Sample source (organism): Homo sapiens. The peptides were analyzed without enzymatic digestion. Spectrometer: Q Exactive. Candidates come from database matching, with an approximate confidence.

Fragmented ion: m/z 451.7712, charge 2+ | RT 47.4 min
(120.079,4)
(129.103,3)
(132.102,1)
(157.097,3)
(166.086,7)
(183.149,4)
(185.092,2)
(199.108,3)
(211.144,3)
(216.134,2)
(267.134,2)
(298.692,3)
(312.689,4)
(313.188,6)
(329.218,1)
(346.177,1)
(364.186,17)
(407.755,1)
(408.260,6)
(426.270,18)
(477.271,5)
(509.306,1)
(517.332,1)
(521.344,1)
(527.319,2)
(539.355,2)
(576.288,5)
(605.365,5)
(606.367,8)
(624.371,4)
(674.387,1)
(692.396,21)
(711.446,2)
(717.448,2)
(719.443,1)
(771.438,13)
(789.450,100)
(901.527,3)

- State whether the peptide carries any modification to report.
  No.

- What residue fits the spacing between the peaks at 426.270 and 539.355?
  The step is 113.085; leucine or isoleucine (L/I) has residue mass 113.084 and matches it.

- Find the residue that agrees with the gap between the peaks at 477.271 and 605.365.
  The residue mass of lysine (K) is 128.095, which matches the gap of 128.094.

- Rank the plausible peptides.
  #1 LPSKLPTF, probability 99%

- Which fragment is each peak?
  120.079 imm(F), 157.097 internal PS-CO, 166.086 y1, 183.149 a2, 185.092 internal PS, 199.108 internal PT, 211.144 b2, 216.134 internal SK, 267.134 y2, 313.188 internal PSK, 329.218 internal SKL, 346.177 y3-H2O, 364.186 y3, 408.260 b4-H2O, 426.270 b4, 477.271 y4, 521.344 b5-H2O, 539.355 b5, 605.365 y5, 624.371 internal PSKLPT, 674.387 y6-H2O, 692.396 y6, 719.443 b7-H2O, 771.438 y7-H2O, 789.450 y7